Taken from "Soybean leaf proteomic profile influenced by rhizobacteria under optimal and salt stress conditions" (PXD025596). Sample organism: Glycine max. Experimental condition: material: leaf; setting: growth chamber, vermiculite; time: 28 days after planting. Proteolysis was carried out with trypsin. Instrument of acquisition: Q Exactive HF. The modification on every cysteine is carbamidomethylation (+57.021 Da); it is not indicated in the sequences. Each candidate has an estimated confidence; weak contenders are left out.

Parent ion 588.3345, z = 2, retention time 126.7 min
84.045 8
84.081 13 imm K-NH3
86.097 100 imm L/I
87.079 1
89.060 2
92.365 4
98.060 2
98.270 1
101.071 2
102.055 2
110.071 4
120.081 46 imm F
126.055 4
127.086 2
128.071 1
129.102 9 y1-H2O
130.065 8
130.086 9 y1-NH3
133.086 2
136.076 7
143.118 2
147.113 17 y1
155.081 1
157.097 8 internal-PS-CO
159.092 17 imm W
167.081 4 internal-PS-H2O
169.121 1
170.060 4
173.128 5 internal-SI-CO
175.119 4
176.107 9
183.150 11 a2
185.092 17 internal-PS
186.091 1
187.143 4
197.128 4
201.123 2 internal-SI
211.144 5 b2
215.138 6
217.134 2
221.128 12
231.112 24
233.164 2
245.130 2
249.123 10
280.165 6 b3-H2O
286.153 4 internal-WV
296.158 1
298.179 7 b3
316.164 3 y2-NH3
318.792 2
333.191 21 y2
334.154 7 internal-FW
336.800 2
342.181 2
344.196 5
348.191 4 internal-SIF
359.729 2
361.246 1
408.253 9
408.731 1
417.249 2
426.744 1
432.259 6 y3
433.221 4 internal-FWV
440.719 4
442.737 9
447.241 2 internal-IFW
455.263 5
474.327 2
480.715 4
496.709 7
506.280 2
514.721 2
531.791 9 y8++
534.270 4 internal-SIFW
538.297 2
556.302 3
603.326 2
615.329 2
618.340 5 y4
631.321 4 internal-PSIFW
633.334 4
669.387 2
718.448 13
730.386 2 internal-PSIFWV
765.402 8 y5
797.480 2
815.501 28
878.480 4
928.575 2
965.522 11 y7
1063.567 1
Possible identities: {"IPSIFWVWK": "secure"}
Modifications: none; Formula: C62H86N12O11; Calculated monoisotopic mass: 1174.6539 Da; Mass error: +0.5 ppm; Bond coverage: 8 of 8; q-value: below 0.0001; Measured neutral mass: 1174.654 Da; Order taken from the database: none
Probable co-eluting peptide: FTLPPFLTLK [z=2] - 249.123 [b2], 361.246 [y3], 474.327 [y4], 718.448 [y6], 815.501 [y7]